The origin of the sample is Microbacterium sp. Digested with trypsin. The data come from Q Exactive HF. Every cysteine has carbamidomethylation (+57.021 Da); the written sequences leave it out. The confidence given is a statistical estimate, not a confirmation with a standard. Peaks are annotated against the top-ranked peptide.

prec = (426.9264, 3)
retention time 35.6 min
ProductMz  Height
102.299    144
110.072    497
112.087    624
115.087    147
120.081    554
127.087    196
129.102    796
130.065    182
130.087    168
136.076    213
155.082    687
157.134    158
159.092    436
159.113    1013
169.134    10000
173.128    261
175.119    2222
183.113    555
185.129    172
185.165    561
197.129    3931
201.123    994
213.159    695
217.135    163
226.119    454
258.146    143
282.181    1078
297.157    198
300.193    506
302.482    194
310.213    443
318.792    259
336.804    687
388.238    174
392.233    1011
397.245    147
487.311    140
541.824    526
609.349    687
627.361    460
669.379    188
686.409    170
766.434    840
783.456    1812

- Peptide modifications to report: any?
  No.

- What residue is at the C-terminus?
  Arginine, R.

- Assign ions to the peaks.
  175.119 is y(1) +R; 388.238 is y(3) +GR; 487.311 is y(4) +V; 686.409 is y(7) +GAA; 783.456 is y(8) +P; 392.233 is y(8)++; 541.824 is y(11)++ +LSV; 197.129 is b(2) +PV; 310.213 is b(3) +L; 397.245 is b(4) +S; 669.379 is y(7)-NH3; 766.434 is y(8)-NH3; 169.134 is a(2); 127.087 is int PG-CO; 155.082 is int PG; 173.128 is int LS-CO; 183.113 is int LS-H2O; 185.165 is int VL-CO; 201.123 is int LS; 213.159 is int VL; 226.119 is int PGA; 282.181 is int VLS-H2O; 297.157 is int PGAA; 300.193 is int VLS; 112.087 is imm. R-NH3

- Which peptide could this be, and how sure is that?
  PVLSVPGAAVGRR (near certain, 99%)

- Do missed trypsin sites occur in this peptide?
  The enzyme failed to cut after R12, giving a count of 1.